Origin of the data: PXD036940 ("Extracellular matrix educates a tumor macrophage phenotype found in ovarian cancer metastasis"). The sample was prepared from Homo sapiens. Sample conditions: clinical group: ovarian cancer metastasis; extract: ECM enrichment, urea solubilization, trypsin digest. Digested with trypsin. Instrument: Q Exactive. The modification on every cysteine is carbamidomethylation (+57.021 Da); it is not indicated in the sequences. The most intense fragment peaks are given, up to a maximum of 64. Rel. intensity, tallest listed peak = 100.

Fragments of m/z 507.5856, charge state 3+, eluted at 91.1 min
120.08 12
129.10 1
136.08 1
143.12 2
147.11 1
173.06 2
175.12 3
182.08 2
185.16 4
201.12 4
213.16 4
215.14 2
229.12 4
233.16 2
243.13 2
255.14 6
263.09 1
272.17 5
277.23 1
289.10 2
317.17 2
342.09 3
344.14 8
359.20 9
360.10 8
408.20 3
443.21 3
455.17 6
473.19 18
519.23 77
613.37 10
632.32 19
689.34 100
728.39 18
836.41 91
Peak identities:
* 120.08 = F immonium
* 175.12 = y1
* 185.16 = internal LV-CO
* 201.12 = internal DL-CO
* 213.16 = internal LV
* 215.14 = a2
* 229.12 = internal DL
* 243.13 = b2
* 255.14 = y2-NH3
* 272.17 = y2
* 342.09 = internal EDD-H2O
* 344.14 = internal DDL
* 359.20 = y3
* 360.10 = internal EDD
* 443.21 = internal DDLV
* 455.17 = b4-H2O
* 473.19 = b4
* 519.23 = y4
* 632.32 = y5
* 689.34 = y6
* 836.41 = y7
What it could be: {"IEDDLVFGICSPR": "very high"}
Modifications: only the fixed ones
Chemical formula: C66H105N17O22S
Error: +0.6 ppm
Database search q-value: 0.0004
Source protein: Collagen alpha-6(VI) chain (COL6A6, A6NMZ7)
Location: 787-799
Species: Homo sapiens
Observed mass: 1519.735 Da
Residues the ladder does not order: I1-E2, L5-V6